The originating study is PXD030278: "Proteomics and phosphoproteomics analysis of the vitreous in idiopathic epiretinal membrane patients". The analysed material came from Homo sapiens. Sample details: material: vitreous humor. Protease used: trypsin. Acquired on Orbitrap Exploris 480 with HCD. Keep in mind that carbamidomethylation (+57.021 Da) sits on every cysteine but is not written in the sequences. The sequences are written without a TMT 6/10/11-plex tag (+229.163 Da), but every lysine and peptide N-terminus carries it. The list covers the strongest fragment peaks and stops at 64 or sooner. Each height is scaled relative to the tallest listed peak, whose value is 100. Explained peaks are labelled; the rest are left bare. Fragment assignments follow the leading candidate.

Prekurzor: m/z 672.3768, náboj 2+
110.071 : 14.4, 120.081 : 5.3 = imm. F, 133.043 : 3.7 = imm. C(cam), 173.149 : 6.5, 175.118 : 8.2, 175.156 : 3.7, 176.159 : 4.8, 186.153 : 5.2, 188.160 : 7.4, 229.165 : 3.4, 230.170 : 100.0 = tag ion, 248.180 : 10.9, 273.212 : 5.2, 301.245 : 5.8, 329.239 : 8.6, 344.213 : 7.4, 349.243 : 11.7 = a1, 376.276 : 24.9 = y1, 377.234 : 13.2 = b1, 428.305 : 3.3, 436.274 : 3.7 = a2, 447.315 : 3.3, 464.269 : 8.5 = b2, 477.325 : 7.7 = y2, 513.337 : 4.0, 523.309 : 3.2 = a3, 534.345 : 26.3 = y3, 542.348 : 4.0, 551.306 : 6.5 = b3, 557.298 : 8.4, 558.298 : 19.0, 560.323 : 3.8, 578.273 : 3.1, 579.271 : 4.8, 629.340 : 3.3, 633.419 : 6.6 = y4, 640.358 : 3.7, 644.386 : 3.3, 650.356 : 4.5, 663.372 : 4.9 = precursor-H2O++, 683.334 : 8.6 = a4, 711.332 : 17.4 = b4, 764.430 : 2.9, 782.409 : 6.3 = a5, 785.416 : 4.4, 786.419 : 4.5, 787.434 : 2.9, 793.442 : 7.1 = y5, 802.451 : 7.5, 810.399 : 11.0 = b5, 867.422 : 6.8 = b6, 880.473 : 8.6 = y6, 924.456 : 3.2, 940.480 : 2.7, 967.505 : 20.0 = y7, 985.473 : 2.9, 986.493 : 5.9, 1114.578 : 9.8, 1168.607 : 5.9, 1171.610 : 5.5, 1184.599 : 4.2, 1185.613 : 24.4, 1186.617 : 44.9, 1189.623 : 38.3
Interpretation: FSSCVGTK, probability 0.90
Bond coverage: 7 of 7
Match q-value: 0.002
Protein: Cadherin-4 (CDH4, P55283)
Residues: 59-66
Measured neutral mass: 1342.739 Da